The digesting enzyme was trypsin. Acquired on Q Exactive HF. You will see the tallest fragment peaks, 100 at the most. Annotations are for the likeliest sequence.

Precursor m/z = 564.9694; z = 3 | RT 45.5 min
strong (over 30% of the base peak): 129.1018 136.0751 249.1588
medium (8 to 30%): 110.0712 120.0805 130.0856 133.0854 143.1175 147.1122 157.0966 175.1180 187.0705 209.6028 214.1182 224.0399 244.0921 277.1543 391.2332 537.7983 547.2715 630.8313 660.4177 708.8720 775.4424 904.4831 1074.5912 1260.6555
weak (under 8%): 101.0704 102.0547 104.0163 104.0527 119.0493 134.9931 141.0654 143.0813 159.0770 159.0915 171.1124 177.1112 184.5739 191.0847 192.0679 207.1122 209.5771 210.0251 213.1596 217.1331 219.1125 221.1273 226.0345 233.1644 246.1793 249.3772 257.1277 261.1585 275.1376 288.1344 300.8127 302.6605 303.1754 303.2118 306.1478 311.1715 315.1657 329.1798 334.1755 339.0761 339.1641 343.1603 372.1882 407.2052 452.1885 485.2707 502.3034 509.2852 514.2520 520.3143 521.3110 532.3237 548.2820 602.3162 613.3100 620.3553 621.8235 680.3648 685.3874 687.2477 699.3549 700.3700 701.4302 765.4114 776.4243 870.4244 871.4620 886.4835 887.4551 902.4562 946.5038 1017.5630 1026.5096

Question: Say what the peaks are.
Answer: {"147.1122": "y1 +K", "391.2332": "y3 +PF", "660.4177": "y5 +LR", "775.4424": "y6 +D", "904.4831": "y7 +E", "1017.5630": "y8 +I", "509.2852": "y8^2+", "1074.5912": "y9 +G", "537.7983": "y9^2+", "602.3162": "y10^2+ +E", "1260.6555": "y11 +G", "630.8313": "y11^2+", "680.3648": "y12^2+ +V", "708.8720": "y13^2+ +G", "765.4114": "y14^2+ +I", "277.1543": "b2 +YI", "334.1755": "b3 +G", "700.3700": "b13^2+", "129.1018": "y1-H2O", "130.0856": "y1-NH3", "886.4835": "y7-H2O", "887.4551": "y7-NH3", "621.8235": "y11-H2O^2+", "249.1588": "a2", "143.1175": "int. IG-CO", "157.0966": "int. GV", "159.0770": "int. GE-CO", "171.1124": "int. IG", "187.0705": "int. GE", "214.1182": "int. GVG", "244.0921": "int. GEG", "343.1603": "int. GVGE", "102.0547": "Imm-E", "120.0805": "Imm-F", "136.0751": "Imm-Y"}

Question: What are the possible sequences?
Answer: YIGVGEGIEDLRPFK, probability 99%

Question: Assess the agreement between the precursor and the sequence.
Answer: theoretical_mz=564.9700; error=-1.1 ppm.

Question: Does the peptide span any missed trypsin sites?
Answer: None were missed.